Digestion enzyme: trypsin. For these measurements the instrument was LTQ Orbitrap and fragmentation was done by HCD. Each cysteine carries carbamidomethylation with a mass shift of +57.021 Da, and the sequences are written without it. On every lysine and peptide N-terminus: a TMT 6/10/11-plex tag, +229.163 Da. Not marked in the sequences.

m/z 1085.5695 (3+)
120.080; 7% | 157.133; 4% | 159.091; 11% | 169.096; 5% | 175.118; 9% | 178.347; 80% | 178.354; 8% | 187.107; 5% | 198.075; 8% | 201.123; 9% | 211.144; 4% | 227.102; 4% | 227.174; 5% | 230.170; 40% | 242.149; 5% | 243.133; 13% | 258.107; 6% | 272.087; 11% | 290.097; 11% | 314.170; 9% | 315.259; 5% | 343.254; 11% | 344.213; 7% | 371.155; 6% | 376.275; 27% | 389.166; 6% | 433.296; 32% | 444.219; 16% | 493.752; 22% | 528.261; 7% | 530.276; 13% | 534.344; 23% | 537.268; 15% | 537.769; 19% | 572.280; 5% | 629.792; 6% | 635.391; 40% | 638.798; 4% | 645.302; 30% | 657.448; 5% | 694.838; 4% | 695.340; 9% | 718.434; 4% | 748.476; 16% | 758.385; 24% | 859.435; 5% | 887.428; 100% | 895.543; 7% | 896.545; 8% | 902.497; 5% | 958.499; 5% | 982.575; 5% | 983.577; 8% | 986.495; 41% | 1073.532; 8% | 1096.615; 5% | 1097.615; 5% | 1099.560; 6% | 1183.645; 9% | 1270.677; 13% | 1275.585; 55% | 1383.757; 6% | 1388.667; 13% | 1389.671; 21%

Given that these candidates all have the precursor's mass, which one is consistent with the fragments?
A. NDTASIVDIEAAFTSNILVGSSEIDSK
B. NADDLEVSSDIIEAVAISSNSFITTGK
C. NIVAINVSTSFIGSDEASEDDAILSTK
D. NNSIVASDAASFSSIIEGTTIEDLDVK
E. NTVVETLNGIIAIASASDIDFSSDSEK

Select B (NADDLEVSSDIIEAVAISSNSFITTGK). Matches (b and y ions) = 2 for A, 20 for B, 2 for C, 2 for D and 3 for E.

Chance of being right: 0.99
Fragment matches: 887.428: b6 | 1275.585: b10 | 986.495: b7 | 230.170: tag ion | 635.391: y4 | 433.296: y2 | 645.302: b4 | 376.275: y1 | 758.385: b5 | 534.344: y3 | 1389.671: b11 isotope | 748.476: y5 | 243.133: internal LE | 1270.677: y10 | 1388.667: b11 | 530.276: b3 | 272.087: internal SSD-H2O | 290.097: internal SSD | 201.123: internal IS | 1183.645: y9 | 314.170: internal IEA | 1073.532: b8 | 120.080: imm. F | 895.543: y6 | 344.213: b1 | 389.166: internal VSSD | 1383.757: y11 | 242.149: internal AVA | 982.575: y7 | 227.174: internal II | 1097.615: y8 isotope | 1096.615: y8 | 859.435: a6 | 187.107: internal VS | 169.096: internal VS-H2O | 958.499: a7